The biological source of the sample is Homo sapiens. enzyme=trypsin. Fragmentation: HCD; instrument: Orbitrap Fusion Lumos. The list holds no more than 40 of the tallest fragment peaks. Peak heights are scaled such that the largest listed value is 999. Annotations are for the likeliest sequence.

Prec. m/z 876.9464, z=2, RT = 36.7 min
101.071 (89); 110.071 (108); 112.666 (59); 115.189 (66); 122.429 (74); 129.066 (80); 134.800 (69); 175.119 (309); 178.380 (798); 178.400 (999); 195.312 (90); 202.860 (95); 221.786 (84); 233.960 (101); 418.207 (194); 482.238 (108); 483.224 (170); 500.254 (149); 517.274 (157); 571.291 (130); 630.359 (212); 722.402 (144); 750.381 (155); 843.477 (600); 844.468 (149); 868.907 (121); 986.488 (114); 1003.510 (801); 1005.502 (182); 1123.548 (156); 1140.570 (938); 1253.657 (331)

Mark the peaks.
[(175.119, "y1"), (418.207, "y3"), (517.274, "y4"), (630.359, "y5"), (843.477, "y8"), (1003.510, "y9"), (1140.570, "y10"), (1253.657, "y11"), (500.254, "b5"), (750.381, "b7"), (1123.548, "b11"), (986.488, "y9-NH3"), (482.238, "b5-H2O"), (483.224, "b5-NH3"), (722.402, "a7"), (101.071, "imm Q"), (110.071, "imm H")]

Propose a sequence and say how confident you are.
LSGNQLHC(cam)GGVLVNER, probability 0.99

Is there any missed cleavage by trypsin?
Zero missed sites.